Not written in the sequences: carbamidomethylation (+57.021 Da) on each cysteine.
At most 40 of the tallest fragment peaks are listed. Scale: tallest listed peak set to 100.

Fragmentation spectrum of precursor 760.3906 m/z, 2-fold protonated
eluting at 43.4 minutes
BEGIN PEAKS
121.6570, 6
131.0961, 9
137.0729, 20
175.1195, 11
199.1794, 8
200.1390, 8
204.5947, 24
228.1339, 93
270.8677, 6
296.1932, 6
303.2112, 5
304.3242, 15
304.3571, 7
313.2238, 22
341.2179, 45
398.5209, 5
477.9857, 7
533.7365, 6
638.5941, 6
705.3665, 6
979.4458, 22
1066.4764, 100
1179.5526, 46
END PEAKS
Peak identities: 175.1195 [y1 +R] | 303.2112 [y2 +K] | 705.3665 [y5 +ECL] | 979.4458 [y7 +NC] | 1066.4764 [y8 +S] | 533.7365 [y8^2] | 1179.5526 [y9 +I] | 228.1339 [b3 +GGI] | 341.2179 [b4 +L] | 200.1390 [a3] | 313.2238 [a4]
Matches:
* GGILISNCECLKR (high, 99%)
Modified residues: only the fixed ones
Chemical formula: C62H110N20O20S2
Explained intensity: 75%
Bond coverage: 7 of 12
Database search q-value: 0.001
Measured neutral mass: 1518.767 Da
Residues whose order the peaks leave open: G1-I3, N7-C8, E9-L11

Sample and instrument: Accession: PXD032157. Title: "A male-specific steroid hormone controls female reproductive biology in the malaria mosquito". The specimen is from Anopheles gambiae str. PEST. Conditions of this sample: material: female atrium (lower reproductive tract); treatment: mated to unlabelled male; time: 24 hours post-mating; extract: pellet (insoluble fraction). Protein digestion was performed with trypsin. Tandem mass spectra were obtained on Q Exactive HF by means of HCD fragmentation.